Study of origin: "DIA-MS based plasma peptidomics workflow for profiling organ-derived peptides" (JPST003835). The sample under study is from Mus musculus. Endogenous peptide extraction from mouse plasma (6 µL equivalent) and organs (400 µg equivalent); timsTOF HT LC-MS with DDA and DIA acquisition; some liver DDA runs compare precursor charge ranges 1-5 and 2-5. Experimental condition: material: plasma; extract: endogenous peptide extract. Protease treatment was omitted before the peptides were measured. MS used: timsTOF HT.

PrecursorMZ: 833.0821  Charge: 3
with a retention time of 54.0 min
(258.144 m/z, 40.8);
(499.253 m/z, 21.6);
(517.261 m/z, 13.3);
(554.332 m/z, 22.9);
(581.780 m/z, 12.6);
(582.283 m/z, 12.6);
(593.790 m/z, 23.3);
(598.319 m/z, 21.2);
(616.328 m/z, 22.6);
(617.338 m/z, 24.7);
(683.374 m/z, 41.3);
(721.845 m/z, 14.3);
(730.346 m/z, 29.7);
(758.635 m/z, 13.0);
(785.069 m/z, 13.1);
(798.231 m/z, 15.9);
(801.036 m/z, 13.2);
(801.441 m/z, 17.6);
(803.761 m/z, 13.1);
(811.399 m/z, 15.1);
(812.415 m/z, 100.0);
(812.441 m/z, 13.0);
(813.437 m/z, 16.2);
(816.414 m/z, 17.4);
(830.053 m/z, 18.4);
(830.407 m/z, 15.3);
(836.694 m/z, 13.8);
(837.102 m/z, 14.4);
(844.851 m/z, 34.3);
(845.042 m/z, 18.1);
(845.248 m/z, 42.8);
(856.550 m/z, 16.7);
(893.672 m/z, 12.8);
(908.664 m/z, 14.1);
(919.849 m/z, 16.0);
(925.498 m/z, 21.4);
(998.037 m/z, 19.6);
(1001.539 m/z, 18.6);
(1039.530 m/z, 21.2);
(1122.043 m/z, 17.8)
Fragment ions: y3 258.144, y6 554.332, y7 683.374, y8 812.415, y9 925.498, y10 1039.530, y11^2+ 593.790, b6 517.261, b7 616.328, b6-18 499.253, b7-18 598.319
Assignment: SAGTSLVNFFSSLM[Oxidation]NLEEKPAPAA
Chance of being right: 90%
Mods: oxidation on M14; Elemental formula: C110H173N27O37S; Mass error: +1.5 ppm; From protein: Apolipoprotein A-II (Apoa2, P09813); Residues: 78-101; Species: Mus musculus; Neutral mass: 2496.224 Da; Residues the ladder does not order: S1-L6, N8-L13, K19-A21, P22-A24